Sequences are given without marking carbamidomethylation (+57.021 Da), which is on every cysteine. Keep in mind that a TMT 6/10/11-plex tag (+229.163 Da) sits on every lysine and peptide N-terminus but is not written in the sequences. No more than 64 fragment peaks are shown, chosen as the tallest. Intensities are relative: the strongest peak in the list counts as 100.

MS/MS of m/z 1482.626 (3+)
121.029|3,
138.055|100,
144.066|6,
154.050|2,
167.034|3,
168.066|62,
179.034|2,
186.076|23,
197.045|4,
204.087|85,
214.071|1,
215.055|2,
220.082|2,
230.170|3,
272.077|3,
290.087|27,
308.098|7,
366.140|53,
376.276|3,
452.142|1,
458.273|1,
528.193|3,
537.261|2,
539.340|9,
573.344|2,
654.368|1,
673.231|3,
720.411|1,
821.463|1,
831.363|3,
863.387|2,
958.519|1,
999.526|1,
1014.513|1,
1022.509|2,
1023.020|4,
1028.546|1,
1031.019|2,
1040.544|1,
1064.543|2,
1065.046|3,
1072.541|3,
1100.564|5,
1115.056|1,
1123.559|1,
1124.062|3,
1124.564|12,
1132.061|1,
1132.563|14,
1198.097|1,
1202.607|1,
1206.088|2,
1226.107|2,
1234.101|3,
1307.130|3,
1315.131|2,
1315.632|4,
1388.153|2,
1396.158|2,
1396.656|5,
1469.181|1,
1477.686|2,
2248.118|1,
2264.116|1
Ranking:
1. LTEFTHN[Glycan:HexNAc4Hex6NeuGc2]STMDYK isolated at M+2, probability 90%
Modified residues: an N-glycan of composition HexNAc4Hex6NeuGc2 on N7; Cleavages seen: 7 of 12; Order taken from the database: L1-E3, N7-M10
Identified fragments:
HexNAc fragment	138.055
HexNAc	204.087
HexNAc-2H2O	168.066
HexHexNAc	366.140
NeuGc-H2O	290.087
HexNAc-H2O	186.076
Y1++	1124.564
y2	539.340
NeuGc	308.098
HexNAc fragment	144.066
Y0++	1023.020
y1	376.276
Hex2HexNAc	528.193
intact tag	230.170
Y3++	1307.130
Y2++	1226.107
Y4++	1388.153
b3	573.344
b4	720.411
Y1	2248.118
b5	821.463
b6	958.519
Y5++	1469.181
y3	654.368

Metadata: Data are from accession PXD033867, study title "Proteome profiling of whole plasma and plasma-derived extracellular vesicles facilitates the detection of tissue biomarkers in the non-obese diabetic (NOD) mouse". Sample organism: Mus musculus. Experimental condition: strain: NOD; fraction: HiRIEF fraction 01. The proteins were cleaved with trypsin. Measured on Q Exactive HF (HCD).